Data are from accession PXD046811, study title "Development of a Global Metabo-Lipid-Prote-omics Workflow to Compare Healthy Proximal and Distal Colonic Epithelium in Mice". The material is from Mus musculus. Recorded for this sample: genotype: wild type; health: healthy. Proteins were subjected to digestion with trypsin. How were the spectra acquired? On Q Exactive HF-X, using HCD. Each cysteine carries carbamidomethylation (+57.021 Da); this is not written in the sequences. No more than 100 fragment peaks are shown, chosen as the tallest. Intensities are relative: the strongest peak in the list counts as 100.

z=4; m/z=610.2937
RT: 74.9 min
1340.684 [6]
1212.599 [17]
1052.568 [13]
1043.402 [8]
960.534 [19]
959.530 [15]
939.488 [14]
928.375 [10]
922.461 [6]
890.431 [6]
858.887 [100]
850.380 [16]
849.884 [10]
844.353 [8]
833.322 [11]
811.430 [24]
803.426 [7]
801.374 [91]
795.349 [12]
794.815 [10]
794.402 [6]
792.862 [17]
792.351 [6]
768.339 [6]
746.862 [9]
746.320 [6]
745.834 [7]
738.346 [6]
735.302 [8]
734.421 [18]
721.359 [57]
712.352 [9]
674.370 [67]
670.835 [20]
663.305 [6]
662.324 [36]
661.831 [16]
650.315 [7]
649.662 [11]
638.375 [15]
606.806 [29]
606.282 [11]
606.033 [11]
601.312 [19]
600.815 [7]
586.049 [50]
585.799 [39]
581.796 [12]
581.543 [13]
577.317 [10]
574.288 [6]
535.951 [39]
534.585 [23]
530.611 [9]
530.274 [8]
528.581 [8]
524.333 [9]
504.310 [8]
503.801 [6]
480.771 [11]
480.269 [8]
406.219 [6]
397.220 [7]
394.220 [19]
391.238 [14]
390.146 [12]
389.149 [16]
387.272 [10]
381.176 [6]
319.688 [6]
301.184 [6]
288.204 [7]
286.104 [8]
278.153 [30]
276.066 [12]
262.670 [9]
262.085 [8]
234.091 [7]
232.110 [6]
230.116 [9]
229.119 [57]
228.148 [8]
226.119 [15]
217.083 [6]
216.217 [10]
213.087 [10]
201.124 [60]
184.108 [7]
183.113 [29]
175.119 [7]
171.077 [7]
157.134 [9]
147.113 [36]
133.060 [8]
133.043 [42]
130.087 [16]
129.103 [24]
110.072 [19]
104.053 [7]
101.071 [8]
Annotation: [(175.119, "y1 +R"), (288.204, "y2 +L"), (387.272, "y3 +V"), (524.333, "y4 +H"), (262.670, "y4^2+"), (638.375, "y5 +N"), (319.688, "y5^2+"), (803.426, "y13^2+"), (535.951, "y13^3+"), (574.288, "y14^3+ +D"), (649.662, "y16^3+ +PE"), (228.148, "b2 +RA"), (833.322, "b7"), (794.815, "b13^2+"), (844.353, "b14^2+ +V"), (394.220, "b4-98"), (745.834, "b13-98^2+"), (585.799, "p-98^4+"), (606.033, "p-17^4+"), (110.072, "imm H"), (586.049, "p-98^4+ iso1"), (606.282, "p-17^4+ iso1")]
Potential peptides:
1) RAPS[Phospho]PEDPERDEEVLNHVLR 0.90
Elemental formula: C99H161N32O38P
Theoretical neutral mass: 2437.1387 Da
Mass error: +2.9 ppm
Share of listed intensity explained: 19%
Bond coverage: 11 of 19
From protein: Epidermal growth factor receptor kinase substrate 8-like protein 3 (Eps8l3, Q91WL0)
Residues: 235-254
Precursor neutral mass: 2437.146 Da
Order not fixed by the main ion series: R1-A2, P3-S4, P5-E6, P8-E13